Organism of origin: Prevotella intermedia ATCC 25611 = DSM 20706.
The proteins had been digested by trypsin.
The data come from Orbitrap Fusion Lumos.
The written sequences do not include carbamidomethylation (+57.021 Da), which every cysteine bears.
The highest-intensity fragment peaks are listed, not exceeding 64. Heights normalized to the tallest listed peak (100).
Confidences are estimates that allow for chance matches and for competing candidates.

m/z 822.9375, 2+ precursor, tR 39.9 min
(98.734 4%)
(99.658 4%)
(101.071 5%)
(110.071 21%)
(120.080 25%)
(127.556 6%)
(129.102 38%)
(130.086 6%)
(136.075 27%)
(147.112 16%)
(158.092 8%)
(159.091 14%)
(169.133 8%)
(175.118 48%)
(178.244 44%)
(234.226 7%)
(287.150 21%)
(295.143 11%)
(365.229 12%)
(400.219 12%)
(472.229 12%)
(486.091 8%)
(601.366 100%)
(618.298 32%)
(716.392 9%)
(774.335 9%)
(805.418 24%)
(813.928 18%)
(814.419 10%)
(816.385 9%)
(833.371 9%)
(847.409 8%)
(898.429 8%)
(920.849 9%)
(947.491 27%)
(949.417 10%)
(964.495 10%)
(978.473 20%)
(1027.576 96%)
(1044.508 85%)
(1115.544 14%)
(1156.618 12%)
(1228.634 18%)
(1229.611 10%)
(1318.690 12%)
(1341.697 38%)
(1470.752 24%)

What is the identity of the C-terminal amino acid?
Arginine, i.e. R.

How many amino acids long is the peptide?
Length: 14 residues.

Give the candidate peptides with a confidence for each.
FRGQEPTIDALLER
Match probability: 99%

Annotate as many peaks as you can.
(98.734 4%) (?)
(99.658 4%) (?)
(101.071 5%) (immonium Q)
(110.071 21%) (?)
(120.080 25%) (immonium F)
(127.556 6%) (?)
(129.102 38%) (?)
(130.086 6%) (?)
(136.075 27%) (?)
(147.112 16%) (?)
(158.092 8%) (y1-NH3)
(159.091 14%) (?)
(169.133 8%) (?)
(175.118 48%) (y1)
(178.244 44%) (?)
(234.226 7%) (?)
(287.150 21%) (b2-NH3)
(295.143 11%) (?)
(365.229 12%) (?)
(400.219 12%) (y3-NH3)
(472.229 12%) (b4-NH3)
(486.091 8%) (?)
(601.366 100%) (y5)
(618.298 32%) (b5)
(716.392 9%) (y6)
(774.335 9%) (?)
(805.418 24%) (?)
(813.928 18%) (parent-H2O(2+))
(814.419 10%) (parent-NH3(2+))
(816.385 9%) (?)
(833.371 9%) (?)
(847.409 8%) (?)
(898.429 8%) (?)
(920.849 9%) (?)
(947.491 27%) (?)
(949.417 10%) (?)
(964.495 10%) (?)
(978.473 20%) (?)
(1027.576 96%) (y9)
(1044.508 85%) (b9)
(1115.544 14%) (b10)
(1156.618 12%) (y10)
(1228.634 18%) (b11)
(1229.611 10%) (?)
(1318.690 12%) (?)
(1341.697 38%) (?)
(1470.752 24%) (b13)

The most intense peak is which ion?
The peak at m/z 601.366 is the ion y5, which here means the last 5 residues (ALLER), charge 1+.

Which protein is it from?
Peptidase M3 (CTM59_00645, A0A2M8TL77), residues 676 to 689; the same sequence is also encoded elsewhere (other genes: 13).

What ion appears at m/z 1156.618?
Ion y10 is the peak at m/z 1156.618: the last 10 residues (EPTIDALLER), charge 1+.